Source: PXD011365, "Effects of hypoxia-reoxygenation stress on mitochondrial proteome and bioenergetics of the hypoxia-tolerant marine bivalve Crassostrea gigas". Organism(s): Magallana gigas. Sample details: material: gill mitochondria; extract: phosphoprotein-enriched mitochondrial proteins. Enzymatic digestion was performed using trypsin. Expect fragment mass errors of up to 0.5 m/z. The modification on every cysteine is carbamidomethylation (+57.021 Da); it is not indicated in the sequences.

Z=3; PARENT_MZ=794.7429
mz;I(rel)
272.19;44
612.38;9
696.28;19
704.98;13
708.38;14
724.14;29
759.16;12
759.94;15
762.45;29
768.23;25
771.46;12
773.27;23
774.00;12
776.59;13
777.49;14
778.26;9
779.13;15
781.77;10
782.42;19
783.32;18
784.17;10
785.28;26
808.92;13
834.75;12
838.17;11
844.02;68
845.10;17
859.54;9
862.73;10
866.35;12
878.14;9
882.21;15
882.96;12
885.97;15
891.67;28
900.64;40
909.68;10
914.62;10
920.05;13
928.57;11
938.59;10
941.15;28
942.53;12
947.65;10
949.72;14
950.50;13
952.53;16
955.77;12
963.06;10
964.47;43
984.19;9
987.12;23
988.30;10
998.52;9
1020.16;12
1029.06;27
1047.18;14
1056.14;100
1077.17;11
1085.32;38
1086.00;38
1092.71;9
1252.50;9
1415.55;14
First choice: LVLEQLYDNAMIHAGLVDDPR [firm]
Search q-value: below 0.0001
Residues the ladder does not order: L1-V2, N9-A10, I12-A14, G15-V17, P20-R21
Ions assigned: y2 272.19 | y7 771.46 | y10 1092.71 | y11++ 612.38 | y13++ 704.98 | y15++ 844.02 | y16++ 900.64 | y17++ 964.47 | y18++ 1029.06 | y19++ 1085.32 | y19+++ 724.14 | b7 859.54 | b17++ 941.15 | b18++ 998.52 | b19++ 1056.14 | b19-H2O++ 1047.18 | b16++ or y16-H2O++ 891.67